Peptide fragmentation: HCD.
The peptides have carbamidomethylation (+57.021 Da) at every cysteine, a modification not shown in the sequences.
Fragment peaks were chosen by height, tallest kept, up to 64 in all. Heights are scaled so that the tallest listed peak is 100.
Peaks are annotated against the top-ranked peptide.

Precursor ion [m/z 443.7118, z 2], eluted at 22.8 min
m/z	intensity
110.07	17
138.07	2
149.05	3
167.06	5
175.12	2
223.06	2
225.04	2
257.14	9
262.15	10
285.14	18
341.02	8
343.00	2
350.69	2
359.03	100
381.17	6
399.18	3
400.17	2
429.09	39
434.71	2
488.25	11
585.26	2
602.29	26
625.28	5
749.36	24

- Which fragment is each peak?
  y1+ 175.12, y2+ 262.15, y4+ 488.25, y5+ 602.29, y6+ 749.36, b2+ 285.14, b3+ 399.18, b5+ 625.28, y5-NH3+ 585.26, b3-H2O+ 381.17, a2+ 257.14, parent-H2O++ 434.71, imm H 110.07

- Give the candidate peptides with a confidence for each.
  HFNPESR (prob. 0.99)